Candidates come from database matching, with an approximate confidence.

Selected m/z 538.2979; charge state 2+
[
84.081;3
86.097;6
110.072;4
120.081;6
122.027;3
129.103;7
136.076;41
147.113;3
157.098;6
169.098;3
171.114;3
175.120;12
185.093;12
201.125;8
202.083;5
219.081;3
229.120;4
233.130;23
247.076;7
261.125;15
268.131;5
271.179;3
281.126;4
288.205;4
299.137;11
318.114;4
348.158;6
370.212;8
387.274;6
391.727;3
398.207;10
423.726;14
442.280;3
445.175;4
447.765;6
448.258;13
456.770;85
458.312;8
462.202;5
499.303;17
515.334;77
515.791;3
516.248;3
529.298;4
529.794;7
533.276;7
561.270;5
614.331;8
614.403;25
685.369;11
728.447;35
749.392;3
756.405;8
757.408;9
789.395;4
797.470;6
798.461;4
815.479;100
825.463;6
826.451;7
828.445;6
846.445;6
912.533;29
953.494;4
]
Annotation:
y1 175.120
y2 288.205
y3 387.274
y4 458.312
y5 515.334
y6 614.403
y7 728.447
y8 815.479
y9 912.533
y9++ 456.770
b2 261.125
b3 348.158
b4 462.202
b5 561.270
y2-NH3 271.179
y8-H2O 797.470
y9-H2O++ 447.765
y9-NH3++ 448.258
b4-NH3 445.175
a2 233.130
a5 533.276
prec-H2O++ 529.298
prec-NH3++ 529.794
internal VG-CO 129.103
internal VG 157.098
internal AV 171.114
internal PS 185.093
internal SN 202.083
internal PSN-H2O 281.126
internal PSN 299.137
internal PSNV 398.207
Imm-L/I 86.097
Imm-Y 136.076
Likeliest peptide: YPSNVGAVIR
Confidence: near certain
Mods: none
Calculated mass: 1074.5822 Da
Mass error: -0.9 ppm
Bond coverage: 9 of 9
Precursor neutral mass: 1074.581 Da

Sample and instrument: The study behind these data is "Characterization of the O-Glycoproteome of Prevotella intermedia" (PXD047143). The sample analysed here came from Prevotella intermedia ATCC 25611 = DSM 20706. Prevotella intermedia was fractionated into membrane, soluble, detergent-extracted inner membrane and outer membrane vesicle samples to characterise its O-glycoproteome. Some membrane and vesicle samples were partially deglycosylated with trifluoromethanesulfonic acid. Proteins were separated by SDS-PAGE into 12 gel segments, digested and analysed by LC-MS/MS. Recorded for this sample: strain: ATCC 25611. Peptides were produced with trypsin as the protease. Mass spectrometer used: Orbitrap Fusion Lumos.